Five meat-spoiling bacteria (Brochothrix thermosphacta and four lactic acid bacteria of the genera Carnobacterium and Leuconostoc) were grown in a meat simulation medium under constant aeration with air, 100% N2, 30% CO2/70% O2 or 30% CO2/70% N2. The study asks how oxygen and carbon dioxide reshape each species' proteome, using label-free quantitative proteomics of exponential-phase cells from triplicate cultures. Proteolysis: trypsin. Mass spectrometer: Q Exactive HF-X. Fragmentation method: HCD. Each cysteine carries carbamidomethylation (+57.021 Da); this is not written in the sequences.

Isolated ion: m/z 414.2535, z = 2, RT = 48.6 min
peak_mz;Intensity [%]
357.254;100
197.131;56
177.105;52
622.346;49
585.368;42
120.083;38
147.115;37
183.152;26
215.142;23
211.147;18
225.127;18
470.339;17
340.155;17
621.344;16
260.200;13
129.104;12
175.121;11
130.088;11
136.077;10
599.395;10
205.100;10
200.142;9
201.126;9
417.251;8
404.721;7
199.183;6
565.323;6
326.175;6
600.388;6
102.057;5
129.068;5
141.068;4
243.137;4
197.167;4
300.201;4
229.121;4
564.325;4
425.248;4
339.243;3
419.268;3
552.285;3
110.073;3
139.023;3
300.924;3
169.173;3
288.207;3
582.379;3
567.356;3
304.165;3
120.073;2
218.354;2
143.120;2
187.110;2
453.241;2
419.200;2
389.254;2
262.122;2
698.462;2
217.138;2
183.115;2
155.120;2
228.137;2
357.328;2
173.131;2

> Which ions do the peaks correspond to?
102.057 a(1)+; 129.104 y(1)-H2O+; 130.088 y(1)-NH3+; 147.115 y(1)+; 215.142 a(2)+; 225.127 b(2)-H2O+; 243.137 b(2)+; 260.200 y(2)+; 326.175 DLP internal; 339.243 y(3)-H2O+; 340.155 b(3)-H2O+; 357.254 y(3)+; 453.241 b(4)-H2O+; 470.339 y(4)+; 567.356 y(5)-H2O+; 585.368 y(5)+

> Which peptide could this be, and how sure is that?
  ELDLPIK (near certain, 98%)
Probably mixed in: GFGFIER, 2+, precursor 413.22. Ions: 175.121 y(1)+; 205.100 b(2)+; 262.122 b(3)+; 304.165 y(2)+; 417.251 y(3)+; 564.325 y(4)+; 621.344 y(5)+